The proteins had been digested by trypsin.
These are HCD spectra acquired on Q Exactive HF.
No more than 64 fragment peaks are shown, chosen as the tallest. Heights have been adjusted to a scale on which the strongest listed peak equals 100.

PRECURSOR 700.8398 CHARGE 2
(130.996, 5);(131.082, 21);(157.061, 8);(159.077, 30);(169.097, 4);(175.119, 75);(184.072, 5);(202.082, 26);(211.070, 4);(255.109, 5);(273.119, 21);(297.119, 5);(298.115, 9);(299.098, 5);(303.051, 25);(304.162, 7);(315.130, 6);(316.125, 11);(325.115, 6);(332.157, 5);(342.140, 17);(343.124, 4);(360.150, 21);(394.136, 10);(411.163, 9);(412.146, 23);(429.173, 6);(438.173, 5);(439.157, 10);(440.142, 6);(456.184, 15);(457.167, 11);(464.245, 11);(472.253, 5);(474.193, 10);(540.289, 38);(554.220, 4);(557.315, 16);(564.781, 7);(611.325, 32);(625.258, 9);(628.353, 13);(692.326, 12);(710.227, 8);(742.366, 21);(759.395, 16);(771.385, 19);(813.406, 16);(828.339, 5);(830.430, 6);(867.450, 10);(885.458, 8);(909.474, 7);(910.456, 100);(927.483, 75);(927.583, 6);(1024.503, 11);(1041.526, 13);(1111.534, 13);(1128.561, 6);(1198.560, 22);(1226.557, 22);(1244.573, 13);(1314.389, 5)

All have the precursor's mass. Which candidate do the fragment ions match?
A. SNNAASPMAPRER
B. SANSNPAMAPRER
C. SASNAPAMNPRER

Option B, SANSNPAMAPRER.

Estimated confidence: almost certain, 99%
Peak identities: 131.082 [a2]; 159.077 [b2]; 169.097 [int PA]; 175.119 [y1]; 184.072 [int NS-H2O]; 202.082 [int NS]; 255.109 [b3-H2O]; 273.119 [b3]; 298.115 [int NSN-H2O]; 304.162 [y2]; 316.125 [int NSN]; 332.157 [a4]; 342.140 [b4-H2O]; 343.124 [b4-NH3]; 360.150 [b4]; 456.184 [b5-H2O]; 457.167 [b5-NH3]; 464.245 [y8++]; 474.193 [b5]; 540.289 [y4-NH3]; 554.220 [b6-NH3]; 557.315 [y4]; 564.781 [y10++]; 611.325 [y5-NH3]; 625.258 [b7-NH3]; 628.353 [y5]; 692.326 [p-NH3++]; 742.366 [y6-NH3]; 759.395 [y6]; 813.406 [y7-NH3]; 830.430 [y7]; 909.474 [y8-H2O]; 910.456 [y8-NH3]; 927.483 [y8]; 1024.503 [y9-NH3]; 1041.526 [y9]; 1111.534 [y10-NH3]; 1128.561 [y10]; 1198.560 [a12]; 1226.557 [b12]